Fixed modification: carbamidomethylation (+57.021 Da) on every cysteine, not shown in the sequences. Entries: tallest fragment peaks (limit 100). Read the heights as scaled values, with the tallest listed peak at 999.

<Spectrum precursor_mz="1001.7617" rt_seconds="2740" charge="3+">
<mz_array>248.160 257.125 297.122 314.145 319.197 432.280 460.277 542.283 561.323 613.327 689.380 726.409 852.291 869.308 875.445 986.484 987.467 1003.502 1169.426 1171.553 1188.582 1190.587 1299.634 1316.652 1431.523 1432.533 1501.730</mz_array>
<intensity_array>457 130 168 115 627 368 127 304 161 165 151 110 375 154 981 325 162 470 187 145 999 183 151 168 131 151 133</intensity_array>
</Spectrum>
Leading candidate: YGNSGGM[Oxidation]DAGGADFDAGQQGQQGEQELATK, probability 90%
Elemental formula: C121H183N37O51S; Monoisotopic mass: 3002.2584 Da; Explained intensity: 82%; Bonds covered: 13 of 29; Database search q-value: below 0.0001
What each peak is: 1188.582 -> y11 | 875.445 -> y8 | 319.197 -> y3 | 1003.502 -> y9 | 248.160 -> y2 | 852.291 -> b9-17 | 432.280 -> y4 | 986.484 -> y9-17 | 1169.426 -> b13 | 1316.652 -> y12 | 561.323 -> y5 | 869.308 -> b9 | 1432.533 -> b15 13C | 689.380 -> y6 | 1171.553 -> y11-17 | 1501.730 -> y14 | 1431.523 -> b15 | 257.125 -> QQ internal | 314.145 -> GQQ internal

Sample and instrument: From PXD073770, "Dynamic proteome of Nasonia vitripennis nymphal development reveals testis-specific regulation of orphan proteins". Sample source (organism): Nasonia vitripennis. The protease used was trypsin. Source instrument: Q Exactive HF.